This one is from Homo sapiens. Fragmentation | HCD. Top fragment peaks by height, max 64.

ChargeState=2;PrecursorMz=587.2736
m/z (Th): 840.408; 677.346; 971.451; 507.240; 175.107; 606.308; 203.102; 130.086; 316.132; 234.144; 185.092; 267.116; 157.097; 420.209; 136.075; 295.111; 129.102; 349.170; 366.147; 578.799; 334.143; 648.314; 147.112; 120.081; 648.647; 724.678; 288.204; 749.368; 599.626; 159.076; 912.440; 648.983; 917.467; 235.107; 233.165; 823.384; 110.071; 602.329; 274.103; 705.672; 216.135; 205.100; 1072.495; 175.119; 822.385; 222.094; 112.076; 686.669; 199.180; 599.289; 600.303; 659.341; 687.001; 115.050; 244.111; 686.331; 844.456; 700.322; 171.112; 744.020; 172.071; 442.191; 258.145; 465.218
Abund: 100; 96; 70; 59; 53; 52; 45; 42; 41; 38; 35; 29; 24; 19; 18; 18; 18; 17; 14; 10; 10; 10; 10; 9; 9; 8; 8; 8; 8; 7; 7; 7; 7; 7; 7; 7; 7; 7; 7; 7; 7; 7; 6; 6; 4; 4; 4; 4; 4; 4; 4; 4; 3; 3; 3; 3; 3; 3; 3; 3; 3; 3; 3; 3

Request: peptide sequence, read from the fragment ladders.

The precursor ion at m/z 587.2736 carries charge 2+, so its neutral mass is 1172.533 Da.

y ladder as read from the C-terminus, with water plus a proton (19.018) as the base:
y1 147.112: +128.094 = K
y2 234.144: +87.032 = S
y3 349.170: +115.026 = D
y4 420.209: +71.039 = A
y5 507.240: +87.031 = S
y6 606.308: +99.068 = V
y7 677.346: +71.038 = A
y8 840.408: +163.062 = Y
y9 971.451: +131.043 = M
y10 1072.495: +101.044 = T
Between the last y ion and the whole peptide (MH+): 101.04 = T

b series read N-terminus first; origin at a proton (1.007):
b2 203.102: +202.095 = tentatively A + M, or T + T, order unknown
b3 334.143: +131.041 = M

The spectrum is assigned to TTMYAVSADSK, calculated mass 1172.538 Da.

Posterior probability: 99%
Matched peaks: [(129.102, "y1-H2O"), (130.086, "y1-NH3"), (136.075, "imm Y"), (147.112, "y1"), (159.076, "internal SA"), (171.112, "internal AV"), (175.107, "a2"), (185.092, "b2-H2O"), (203.102, "b2"), (216.135, "y2-H2O"), (234.144, "y2"), (235.107, "internal YA"), (258.145, "internal AVS"), (267.116, "internal MY-CO"), (274.103, "internal SAD"), (295.111, "internal MY"), (316.132, "b3-H2O"), (334.143, "b3"), (349.170, "y3"), (366.147, "internal MYA"), (420.209, "y4"), (465.218, "internal MYAV"), (507.240, "y5"), (606.308, "y6"), (659.341, "y7-H2O"), (677.346, "y7"), (823.384, "y8-NH3"), (840.408, "y8"), (971.451, "y9"), (1072.495, "y10")]